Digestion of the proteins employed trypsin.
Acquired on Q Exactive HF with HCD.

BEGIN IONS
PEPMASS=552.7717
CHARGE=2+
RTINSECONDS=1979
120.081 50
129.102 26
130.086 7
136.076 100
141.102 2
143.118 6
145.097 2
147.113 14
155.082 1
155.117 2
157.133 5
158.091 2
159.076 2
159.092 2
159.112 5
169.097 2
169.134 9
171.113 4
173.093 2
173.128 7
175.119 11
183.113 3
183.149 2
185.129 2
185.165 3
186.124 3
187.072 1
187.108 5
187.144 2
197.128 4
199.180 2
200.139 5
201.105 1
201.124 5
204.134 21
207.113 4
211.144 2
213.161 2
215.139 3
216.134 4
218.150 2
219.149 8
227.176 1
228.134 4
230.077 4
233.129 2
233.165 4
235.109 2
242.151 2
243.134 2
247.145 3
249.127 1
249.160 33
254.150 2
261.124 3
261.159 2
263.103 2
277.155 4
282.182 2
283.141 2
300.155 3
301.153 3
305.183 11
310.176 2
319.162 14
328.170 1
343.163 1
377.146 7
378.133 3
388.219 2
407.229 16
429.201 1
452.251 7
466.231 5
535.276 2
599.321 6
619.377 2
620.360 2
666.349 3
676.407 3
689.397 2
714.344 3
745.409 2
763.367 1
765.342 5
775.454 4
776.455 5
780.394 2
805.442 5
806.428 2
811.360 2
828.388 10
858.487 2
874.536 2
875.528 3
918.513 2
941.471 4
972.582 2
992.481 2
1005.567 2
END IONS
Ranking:
  YLNDFFTGK - almost certain, 99%
Modifications: none
Molecular formula: C53H73N11O15
Bond coverage: 8 of 8
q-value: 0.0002
Residues whose order the peaks leave open: none
Peak identities: Imm-F at 120.081; y1-H2O at 129.102; y1-NH3 at 130.086; Imm-Y at 136.076; y1 at 147.113; int. TG at 159.076; y2-H2O at 186.124; y2-NH3 at 187.108; int. LN-CO at 200.139; y2 at 204.134; int. LN at 228.134; int. ND at 230.077; int. DF-CO at 235.109; a2 at 249.160; int. DF at 263.103; b2 at 277.155; y3 at 305.183; int. LND at 343.163; int. NDF at 377.146; y4 at 452.251; y5 at 599.321; y6 at 714.344; y7-NH3 at 811.360; y7 at 828.388; y8 at 941.471